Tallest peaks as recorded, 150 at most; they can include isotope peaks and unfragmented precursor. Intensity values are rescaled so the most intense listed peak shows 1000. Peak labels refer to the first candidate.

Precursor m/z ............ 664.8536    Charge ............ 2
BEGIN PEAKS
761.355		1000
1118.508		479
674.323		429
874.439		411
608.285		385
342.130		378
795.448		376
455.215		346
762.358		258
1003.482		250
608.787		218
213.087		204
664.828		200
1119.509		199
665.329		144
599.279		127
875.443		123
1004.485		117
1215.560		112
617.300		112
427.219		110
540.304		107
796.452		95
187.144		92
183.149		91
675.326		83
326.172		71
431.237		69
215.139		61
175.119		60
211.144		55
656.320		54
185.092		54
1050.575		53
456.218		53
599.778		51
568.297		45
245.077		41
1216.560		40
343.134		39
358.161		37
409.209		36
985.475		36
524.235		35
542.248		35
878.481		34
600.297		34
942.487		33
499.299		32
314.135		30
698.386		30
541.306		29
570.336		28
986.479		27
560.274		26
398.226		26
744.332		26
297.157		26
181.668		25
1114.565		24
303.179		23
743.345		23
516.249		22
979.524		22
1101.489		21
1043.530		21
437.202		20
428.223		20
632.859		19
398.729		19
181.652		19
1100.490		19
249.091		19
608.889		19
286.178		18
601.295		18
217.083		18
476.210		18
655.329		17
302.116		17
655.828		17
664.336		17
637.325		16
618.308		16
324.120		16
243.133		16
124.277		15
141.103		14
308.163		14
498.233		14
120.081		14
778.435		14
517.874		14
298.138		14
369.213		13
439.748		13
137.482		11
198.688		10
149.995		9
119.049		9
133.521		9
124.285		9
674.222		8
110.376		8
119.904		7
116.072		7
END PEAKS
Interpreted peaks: 795.448 [y8]; 796.452 [y8 13C]; 187.144 [a2]; 215.139 [b2]; 175.119 [y1]; 1050.575 [y11-CH4SO]; 878.481 [y9-CH4SO]; 942.487 [y9]; 499.299 [y5]; 570.336 [y6]; 398.226 [y8(2+)]; 1114.565 [y11]; 516.249 [b5-H2O]; 1043.530 [y10]; 632.859 [parent-CH4SO(2+)]; 398.729 [y8(2+) 13C]; 286.178 [b3]; 369.213 [b4-H2O]
Peptide call: TIATM(+15.99)PQAPAGVR
Probability: 90%
Modified residues: oxidation on M5 | Formula: C56H97N17O18S | Theoretical neutral mass: 1327.6918 Da | Share of listed intensity explained: 12% | Backbone bonds with an ion: 7 of 12 | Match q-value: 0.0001 | Taxon: Mycobacterium tuberculosis | Observed mass: 1327.693 Da | Order taken from the database: T1-I2, P6-Q7, P9-V12
Likely co-fragmented peptide: LPDELSGGEQQR, charge 2, m/z 664.83; its peaks: 211.144 [b2]; 303.179 [y2]; 326.172 [b3]; 431.237 [y3]; 455.215 [b4]; 568.297 [b5]; 617.300 [y5]; 655.329 [b6]; 674.323 [y6]; 761.355 [y7]; 874.439 [y8]; 1003.482 [y9]; 1118.508 [y10]; 1215.560 [y11]

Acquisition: This sample is of Mycobacterium tuberculosis H37Rv origin. Digestion enzyme: trypsin. The experiment used Orbitrap Eclipse as its mass spectrometer.